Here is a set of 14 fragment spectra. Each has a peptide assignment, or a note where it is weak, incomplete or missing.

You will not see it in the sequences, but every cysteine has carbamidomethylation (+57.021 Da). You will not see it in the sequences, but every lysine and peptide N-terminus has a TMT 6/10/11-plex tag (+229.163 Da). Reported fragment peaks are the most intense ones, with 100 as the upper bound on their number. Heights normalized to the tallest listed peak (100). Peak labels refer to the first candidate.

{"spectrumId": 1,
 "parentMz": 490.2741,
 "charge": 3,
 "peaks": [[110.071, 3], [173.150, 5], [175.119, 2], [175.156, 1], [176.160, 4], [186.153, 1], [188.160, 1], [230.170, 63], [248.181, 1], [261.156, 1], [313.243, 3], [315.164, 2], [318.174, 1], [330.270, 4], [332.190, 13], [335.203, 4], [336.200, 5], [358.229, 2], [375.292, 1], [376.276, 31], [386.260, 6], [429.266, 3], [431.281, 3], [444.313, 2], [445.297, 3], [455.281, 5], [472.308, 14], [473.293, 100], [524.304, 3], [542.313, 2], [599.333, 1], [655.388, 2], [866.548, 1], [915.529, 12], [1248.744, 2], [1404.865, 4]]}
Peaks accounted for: 175.119 (y1); 358.229 (b1); 429.266 (b2); 230.170 (tag ion)
Match: QAPQPQSSLQR (long shot, 25%); none of these (likely, 75%)
Observed mass: 1467.800 Da

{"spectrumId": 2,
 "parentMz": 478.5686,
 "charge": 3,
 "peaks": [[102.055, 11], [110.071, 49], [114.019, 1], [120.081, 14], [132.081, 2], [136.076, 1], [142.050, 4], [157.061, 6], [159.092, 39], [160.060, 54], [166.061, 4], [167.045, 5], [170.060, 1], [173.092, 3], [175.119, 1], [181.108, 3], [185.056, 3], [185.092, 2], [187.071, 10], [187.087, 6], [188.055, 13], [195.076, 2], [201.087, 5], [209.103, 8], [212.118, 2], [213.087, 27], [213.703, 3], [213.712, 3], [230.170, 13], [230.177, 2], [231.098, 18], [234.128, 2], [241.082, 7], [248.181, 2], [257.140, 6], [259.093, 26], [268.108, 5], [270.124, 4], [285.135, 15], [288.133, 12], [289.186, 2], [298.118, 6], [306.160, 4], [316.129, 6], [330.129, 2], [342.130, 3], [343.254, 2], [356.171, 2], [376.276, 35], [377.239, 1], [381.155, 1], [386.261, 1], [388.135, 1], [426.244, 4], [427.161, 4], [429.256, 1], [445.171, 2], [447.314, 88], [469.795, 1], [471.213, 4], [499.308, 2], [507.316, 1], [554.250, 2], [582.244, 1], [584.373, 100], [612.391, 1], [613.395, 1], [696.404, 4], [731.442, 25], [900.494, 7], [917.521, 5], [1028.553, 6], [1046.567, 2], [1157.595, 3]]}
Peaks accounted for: none made
Match: no peptide assigned
Observed mass: 1432.684 Da

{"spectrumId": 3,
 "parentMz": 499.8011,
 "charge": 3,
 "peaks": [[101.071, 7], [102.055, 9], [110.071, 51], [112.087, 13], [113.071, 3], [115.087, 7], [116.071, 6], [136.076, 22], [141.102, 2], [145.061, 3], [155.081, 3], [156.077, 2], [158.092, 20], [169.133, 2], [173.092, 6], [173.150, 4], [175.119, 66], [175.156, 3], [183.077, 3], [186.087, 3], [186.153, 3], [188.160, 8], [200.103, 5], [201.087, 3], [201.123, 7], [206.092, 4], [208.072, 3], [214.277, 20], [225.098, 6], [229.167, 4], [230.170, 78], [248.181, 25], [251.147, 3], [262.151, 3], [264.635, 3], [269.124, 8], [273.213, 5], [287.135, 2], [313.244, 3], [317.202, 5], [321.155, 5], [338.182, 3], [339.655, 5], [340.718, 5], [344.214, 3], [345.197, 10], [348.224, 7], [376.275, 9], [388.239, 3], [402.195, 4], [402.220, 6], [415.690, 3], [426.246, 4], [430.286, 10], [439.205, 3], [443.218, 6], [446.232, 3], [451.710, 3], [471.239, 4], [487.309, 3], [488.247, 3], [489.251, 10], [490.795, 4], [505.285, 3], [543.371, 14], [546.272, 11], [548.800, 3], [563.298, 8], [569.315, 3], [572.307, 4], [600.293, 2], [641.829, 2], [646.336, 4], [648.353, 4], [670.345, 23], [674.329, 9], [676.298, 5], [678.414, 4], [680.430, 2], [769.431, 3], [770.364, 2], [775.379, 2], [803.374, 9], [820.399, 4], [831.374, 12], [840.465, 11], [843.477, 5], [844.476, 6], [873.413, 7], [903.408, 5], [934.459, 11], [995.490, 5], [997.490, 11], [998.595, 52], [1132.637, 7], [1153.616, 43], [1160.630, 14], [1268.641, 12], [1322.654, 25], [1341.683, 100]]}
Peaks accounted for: none made
Match: unknown
Observed mass: 1496.381 Da

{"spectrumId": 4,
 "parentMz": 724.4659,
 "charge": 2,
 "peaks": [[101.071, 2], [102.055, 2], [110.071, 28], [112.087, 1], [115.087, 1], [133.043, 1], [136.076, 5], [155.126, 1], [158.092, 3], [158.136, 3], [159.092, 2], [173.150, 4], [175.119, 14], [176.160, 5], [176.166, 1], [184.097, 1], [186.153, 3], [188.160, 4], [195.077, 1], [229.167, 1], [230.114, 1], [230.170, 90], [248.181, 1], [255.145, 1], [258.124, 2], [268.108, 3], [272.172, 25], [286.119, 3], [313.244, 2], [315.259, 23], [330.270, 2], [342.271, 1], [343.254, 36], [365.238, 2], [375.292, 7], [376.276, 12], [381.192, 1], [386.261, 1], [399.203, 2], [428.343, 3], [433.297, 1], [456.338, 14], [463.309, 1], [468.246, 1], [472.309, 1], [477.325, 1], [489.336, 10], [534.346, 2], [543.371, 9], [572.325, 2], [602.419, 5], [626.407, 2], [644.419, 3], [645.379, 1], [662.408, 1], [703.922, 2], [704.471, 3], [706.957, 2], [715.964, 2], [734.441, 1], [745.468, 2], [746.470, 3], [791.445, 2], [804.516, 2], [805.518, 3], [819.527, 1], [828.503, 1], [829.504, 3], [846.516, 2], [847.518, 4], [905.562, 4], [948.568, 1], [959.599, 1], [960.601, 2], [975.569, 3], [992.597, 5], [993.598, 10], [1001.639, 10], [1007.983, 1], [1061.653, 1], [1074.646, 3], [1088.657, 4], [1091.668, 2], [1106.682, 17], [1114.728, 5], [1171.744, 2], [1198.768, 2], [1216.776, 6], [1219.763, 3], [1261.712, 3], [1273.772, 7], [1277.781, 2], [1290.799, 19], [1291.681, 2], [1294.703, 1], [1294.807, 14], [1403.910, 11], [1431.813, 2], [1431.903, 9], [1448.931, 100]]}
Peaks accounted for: none made
Match: unknown
Observed mass: 1446.917 Da

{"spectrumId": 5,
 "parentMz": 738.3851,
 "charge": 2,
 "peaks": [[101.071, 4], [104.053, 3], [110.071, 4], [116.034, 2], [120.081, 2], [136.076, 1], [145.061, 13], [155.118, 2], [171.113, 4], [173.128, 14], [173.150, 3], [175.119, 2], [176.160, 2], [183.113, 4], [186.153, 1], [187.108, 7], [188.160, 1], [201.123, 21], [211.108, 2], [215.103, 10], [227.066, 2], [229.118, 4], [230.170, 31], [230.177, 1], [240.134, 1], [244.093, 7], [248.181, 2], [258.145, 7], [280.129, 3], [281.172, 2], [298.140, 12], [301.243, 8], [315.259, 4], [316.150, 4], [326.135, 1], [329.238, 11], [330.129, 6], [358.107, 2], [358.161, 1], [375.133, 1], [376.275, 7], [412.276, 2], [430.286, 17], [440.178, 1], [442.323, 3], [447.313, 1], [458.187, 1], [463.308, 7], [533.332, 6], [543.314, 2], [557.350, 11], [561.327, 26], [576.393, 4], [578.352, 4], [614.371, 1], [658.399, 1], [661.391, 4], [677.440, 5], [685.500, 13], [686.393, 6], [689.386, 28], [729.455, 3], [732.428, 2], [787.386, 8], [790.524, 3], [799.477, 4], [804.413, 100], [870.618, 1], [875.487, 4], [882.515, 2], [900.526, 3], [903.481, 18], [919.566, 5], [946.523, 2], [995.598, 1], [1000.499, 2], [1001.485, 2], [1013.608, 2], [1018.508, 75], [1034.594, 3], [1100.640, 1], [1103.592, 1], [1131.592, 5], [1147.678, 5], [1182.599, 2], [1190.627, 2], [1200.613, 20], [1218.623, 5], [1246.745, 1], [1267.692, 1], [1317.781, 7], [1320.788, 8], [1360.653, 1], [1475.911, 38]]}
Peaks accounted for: none made
Match: not identified
Observed mass: 1474.756 Da

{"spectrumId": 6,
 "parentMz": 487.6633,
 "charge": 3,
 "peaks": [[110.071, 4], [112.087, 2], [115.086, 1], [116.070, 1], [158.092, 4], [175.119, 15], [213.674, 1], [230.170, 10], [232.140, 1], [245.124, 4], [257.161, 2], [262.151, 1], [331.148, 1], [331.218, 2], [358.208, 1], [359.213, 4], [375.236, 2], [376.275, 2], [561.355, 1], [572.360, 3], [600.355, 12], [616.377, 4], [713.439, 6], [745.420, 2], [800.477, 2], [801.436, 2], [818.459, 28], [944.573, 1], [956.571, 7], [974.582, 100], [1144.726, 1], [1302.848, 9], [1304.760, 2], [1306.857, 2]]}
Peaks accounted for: 376.275 (y1); 561.355 (y3); 331.218 (b1); 230.170 (tag ion)
Match: TVLKANK (toss-up, 45%); none of these (toss-up, 55%)
Observed mass: 1459.968 Da

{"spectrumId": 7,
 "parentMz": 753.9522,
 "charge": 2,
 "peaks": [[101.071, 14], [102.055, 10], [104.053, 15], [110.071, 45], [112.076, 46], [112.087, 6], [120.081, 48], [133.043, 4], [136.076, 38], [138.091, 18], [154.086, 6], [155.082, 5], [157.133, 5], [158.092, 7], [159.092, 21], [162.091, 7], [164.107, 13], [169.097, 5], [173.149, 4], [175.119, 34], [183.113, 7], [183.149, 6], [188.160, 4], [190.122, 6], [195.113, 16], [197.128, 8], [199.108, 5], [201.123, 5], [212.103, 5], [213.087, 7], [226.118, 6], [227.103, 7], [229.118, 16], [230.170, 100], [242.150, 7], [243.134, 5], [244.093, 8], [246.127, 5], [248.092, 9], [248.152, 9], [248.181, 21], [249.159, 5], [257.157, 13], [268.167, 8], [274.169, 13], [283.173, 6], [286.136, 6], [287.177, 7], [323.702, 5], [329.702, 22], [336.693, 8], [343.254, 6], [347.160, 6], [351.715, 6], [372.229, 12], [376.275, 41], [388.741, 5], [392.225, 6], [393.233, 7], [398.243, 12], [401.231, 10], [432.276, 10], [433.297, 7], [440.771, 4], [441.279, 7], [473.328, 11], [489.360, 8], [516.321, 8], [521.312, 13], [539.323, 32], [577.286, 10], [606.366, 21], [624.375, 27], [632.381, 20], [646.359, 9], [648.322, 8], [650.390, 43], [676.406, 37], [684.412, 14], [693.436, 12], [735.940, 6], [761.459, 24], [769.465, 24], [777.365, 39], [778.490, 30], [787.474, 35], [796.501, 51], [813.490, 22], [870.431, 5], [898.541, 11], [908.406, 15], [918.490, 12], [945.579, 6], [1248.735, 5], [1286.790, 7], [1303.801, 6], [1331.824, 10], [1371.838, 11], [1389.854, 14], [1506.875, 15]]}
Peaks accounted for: none made
Match: unknown
Observed mass: 1505.890 Da

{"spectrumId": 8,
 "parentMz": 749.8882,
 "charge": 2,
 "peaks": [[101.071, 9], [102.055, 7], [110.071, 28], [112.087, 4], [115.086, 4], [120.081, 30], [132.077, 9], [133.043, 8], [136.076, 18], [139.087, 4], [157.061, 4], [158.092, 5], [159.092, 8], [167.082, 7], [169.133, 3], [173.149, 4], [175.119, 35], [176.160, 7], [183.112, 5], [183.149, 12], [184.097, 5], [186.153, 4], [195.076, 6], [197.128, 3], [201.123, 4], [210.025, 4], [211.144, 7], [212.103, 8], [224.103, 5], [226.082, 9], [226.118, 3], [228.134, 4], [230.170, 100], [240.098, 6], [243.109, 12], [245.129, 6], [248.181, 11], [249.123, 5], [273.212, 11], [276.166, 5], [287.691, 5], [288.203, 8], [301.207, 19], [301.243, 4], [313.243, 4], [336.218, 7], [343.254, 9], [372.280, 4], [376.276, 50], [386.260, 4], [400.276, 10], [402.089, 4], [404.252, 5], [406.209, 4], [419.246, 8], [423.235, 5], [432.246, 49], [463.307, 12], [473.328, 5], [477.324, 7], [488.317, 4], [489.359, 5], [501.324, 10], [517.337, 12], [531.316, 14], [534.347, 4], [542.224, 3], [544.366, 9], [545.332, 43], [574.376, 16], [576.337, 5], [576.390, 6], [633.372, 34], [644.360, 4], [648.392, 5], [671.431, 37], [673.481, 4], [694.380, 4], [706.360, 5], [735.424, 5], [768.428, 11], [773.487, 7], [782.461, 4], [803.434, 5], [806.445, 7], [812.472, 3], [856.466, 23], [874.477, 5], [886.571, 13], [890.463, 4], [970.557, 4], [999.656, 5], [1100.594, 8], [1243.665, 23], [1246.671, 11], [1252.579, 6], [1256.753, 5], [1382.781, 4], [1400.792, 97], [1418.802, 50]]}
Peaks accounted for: none made
Match: unknown
Observed mass: 1497.762 Da

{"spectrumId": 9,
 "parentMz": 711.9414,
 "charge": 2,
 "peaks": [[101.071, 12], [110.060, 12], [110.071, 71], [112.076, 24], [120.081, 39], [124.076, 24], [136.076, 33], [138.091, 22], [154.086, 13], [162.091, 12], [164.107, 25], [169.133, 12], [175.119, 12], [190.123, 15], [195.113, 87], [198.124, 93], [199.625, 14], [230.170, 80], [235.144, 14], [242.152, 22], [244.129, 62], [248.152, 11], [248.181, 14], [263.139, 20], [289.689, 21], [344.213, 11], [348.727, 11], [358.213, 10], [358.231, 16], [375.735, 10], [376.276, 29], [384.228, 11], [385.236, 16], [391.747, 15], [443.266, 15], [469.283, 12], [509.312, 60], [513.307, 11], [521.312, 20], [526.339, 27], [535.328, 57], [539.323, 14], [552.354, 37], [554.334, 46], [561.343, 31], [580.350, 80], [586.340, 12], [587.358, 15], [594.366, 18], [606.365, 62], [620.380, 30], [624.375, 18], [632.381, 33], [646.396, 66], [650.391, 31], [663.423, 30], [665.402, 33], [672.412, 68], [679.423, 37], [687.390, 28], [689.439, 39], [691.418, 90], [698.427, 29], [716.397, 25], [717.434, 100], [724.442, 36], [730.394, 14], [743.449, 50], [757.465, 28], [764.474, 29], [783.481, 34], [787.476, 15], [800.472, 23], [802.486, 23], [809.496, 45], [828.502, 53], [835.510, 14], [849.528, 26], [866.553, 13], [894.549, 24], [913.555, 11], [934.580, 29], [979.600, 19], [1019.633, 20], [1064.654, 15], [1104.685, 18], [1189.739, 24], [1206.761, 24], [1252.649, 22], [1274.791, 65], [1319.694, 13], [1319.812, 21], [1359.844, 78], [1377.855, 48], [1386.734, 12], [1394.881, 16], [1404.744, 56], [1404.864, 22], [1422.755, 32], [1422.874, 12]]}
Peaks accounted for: none made
Match: no reliable match
Observed mass: 1421.868 Da

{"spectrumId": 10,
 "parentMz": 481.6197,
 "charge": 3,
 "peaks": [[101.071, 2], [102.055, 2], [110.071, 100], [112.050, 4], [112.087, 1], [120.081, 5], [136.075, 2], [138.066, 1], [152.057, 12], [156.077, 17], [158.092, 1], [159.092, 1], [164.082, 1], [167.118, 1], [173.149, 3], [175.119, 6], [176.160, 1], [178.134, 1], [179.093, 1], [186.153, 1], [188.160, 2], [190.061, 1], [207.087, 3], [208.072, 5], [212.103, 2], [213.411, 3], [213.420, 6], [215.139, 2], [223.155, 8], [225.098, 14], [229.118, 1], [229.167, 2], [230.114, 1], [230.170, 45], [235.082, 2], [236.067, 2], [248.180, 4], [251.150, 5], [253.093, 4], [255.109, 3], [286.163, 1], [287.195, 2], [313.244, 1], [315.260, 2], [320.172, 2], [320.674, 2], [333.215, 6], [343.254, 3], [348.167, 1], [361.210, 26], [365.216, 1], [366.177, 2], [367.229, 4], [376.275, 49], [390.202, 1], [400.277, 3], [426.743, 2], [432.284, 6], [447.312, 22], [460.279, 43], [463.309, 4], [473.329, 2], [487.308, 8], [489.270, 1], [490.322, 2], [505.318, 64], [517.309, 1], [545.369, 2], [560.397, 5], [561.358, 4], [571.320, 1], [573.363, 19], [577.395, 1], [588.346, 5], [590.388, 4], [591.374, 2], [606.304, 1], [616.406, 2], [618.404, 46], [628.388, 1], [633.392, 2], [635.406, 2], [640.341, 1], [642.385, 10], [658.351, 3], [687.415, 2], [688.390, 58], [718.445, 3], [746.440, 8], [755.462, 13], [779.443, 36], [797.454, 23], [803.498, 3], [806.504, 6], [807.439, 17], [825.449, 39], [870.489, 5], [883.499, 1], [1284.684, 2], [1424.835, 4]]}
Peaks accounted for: none made
Match: unknown
Observed mass: 1441.837 Da

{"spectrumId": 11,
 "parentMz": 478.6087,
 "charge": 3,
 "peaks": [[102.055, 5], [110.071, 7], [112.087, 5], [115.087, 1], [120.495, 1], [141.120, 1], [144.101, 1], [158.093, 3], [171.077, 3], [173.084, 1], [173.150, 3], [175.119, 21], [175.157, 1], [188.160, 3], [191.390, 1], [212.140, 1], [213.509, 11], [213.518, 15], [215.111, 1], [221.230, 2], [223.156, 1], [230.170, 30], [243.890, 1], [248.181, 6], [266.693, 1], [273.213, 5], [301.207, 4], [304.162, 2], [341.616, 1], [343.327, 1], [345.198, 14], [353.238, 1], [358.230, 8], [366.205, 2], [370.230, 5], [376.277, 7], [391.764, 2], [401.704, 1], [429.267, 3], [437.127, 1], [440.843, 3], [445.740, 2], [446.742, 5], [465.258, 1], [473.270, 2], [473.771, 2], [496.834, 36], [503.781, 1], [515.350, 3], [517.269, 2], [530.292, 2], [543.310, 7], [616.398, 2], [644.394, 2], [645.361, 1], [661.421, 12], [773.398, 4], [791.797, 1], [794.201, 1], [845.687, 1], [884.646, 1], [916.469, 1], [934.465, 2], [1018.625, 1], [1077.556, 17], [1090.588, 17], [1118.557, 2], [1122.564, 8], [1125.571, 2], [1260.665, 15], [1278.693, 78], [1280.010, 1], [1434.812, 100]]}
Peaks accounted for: 376.277 (y1); 266.693 (y2 2+); 661.421 (y3); 358.230 (b1); 429.267 (b2); 543.310 (b3); 773.398 (b5); 515.350 (y2-NH3); 644.394 (y3-NH3); 102.055 (imm. E); 112.087 (imm. R-NH3); 230.170 (tag ion)
Match: QANTEERK (very likely, 85%); none of these (long shot, 15%)
Observed mass: 1432.804 Da

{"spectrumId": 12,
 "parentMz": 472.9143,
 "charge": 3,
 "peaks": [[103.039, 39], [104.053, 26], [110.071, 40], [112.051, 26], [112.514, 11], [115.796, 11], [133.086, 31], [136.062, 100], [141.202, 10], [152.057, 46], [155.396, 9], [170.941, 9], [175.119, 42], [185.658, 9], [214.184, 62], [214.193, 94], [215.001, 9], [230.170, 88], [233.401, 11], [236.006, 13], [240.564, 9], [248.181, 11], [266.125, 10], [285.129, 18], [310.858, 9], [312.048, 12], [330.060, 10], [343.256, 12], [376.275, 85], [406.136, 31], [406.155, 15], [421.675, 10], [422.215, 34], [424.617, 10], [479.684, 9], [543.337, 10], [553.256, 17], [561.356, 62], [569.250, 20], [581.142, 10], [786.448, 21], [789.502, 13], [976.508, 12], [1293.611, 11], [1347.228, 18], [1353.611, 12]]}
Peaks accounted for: none made
Match: no peptide assigned
Observed mass: 1415.721 Da

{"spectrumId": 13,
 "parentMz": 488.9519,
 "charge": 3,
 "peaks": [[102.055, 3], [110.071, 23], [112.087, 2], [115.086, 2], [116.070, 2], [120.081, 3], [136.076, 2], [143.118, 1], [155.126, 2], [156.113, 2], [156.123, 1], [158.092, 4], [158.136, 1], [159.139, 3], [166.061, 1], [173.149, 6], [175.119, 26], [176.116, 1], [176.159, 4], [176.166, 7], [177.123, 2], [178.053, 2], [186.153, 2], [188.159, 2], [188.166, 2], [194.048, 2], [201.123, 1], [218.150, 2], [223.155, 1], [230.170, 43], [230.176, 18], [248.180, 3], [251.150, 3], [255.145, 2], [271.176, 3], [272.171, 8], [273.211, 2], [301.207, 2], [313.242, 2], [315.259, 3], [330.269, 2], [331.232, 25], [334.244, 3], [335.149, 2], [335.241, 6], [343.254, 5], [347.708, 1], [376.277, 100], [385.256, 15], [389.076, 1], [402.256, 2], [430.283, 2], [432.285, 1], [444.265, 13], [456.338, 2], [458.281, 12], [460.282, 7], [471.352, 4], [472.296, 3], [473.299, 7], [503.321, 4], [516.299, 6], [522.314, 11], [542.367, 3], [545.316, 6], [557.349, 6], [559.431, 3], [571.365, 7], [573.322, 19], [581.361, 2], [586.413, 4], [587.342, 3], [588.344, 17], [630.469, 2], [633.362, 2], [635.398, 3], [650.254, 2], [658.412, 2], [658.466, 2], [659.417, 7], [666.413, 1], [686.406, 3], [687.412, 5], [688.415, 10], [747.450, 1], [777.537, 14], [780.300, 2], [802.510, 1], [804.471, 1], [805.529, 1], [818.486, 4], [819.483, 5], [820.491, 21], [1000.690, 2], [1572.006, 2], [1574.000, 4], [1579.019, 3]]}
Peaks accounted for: none made
Match: no peptide assigned
Observed mass: 1463.834 Da

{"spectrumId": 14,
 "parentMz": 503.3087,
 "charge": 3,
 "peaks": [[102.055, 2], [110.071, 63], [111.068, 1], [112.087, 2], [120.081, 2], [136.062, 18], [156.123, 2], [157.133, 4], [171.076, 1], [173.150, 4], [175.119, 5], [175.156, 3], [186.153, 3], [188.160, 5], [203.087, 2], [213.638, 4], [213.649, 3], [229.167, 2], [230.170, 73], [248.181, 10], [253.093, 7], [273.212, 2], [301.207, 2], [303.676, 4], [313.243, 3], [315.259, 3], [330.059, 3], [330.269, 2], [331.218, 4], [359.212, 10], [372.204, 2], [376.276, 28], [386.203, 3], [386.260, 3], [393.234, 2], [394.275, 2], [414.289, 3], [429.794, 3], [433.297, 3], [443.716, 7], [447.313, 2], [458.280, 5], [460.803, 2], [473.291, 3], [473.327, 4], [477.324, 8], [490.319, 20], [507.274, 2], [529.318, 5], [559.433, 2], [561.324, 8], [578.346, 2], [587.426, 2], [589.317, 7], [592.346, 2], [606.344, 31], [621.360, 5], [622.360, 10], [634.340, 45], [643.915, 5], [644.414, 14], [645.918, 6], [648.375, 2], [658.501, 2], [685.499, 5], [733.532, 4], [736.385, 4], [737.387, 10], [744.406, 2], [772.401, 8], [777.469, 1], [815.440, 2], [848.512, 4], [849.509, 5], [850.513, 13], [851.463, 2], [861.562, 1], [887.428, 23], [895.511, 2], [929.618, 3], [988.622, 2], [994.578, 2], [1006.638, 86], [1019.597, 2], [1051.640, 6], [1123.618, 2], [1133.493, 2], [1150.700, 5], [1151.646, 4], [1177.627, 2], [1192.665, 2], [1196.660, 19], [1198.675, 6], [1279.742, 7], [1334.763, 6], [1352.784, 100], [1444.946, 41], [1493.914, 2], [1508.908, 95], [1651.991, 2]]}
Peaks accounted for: 376.276 (y1); 733.532 (y2); 359.212 (b1); 458.280 (b2); 589.317 (b3); 331.218 (a1); 561.324 (a3); 102.055 (imm. E); 230.170 (tag ion)
Match: EVMGEKK (long shot, 35%); none of these (likely, 65%)
Observed mass: 1506.904 Da

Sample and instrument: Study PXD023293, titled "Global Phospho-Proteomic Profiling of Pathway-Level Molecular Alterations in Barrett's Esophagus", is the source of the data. Sample species: Homo sapiens. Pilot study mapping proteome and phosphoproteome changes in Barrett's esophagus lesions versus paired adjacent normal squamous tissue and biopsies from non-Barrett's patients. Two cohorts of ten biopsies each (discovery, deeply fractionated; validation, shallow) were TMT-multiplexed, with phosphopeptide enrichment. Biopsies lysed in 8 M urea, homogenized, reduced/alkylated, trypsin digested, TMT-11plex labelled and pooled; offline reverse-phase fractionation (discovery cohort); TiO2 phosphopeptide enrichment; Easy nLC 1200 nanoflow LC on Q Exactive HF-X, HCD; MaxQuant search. Peptides were generated by digestion with trypsin. Instrument used: Q Exactive HF-X. Fragment m/z values are singly charged equivalents where a charge could be assigned, and as recorded otherwise.